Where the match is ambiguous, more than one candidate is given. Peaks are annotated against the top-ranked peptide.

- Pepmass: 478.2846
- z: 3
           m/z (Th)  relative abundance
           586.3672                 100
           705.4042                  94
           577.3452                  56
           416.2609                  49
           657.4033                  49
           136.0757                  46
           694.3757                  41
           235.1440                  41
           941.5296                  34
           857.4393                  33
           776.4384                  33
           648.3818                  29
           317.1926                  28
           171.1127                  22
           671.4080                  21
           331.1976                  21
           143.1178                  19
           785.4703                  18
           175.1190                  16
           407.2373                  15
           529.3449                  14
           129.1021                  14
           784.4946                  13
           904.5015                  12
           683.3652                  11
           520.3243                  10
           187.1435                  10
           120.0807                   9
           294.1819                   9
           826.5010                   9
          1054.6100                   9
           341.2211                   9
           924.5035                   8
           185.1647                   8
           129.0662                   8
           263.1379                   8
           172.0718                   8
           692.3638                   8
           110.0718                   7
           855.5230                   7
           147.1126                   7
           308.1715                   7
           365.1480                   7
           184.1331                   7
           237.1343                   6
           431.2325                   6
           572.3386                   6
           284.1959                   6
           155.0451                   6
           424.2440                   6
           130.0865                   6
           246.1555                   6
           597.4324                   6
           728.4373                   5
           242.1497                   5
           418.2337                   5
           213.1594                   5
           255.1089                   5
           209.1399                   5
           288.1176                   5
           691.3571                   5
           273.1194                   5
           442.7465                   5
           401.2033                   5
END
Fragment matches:
110.07 → Imm-H
129.07 → int. GA
143.12 → int. VA-CO
171.11 → int. VA
175.12 → y1
185.16 → int. VI-CO
209.14 → a2
213.16 → int. VI
237.13 → b2
242.15 → int. IGA
246.16 → y2
284.20 → int. AVI
308.17 → b3
317.19 → y3
407.24 → b4
416.26 → y4
424.24 → b10++
520.32 → b5
529.34 → y5
577.35 → b6
586.37 → y6
648.38 → b7
657.40 → y7
705.40 → b8
728.44 → y8
776.44 → b9
904.50 → b11
Hits:
- HVAVIGAGAAGLVAAR, 99%
Chemical formula: C63H109N21O17
Calculated mass: 1431.8310 Da
Bond coverage: 14 of 15
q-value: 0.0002

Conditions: Taxon: Arabidopsis thaliana. Sample conditions: strain: Col-0; material: root; treatment: biotin 150 µM, 1 h; extract: streptavidin pull-down of biotinylated proteins. Digestion of the proteins employed trypsin. Spectrometer: Q Exactive HF. These are deconvoluted peaks, so an ion of higher charge, the precursor included, can appear at its 1+ m/z.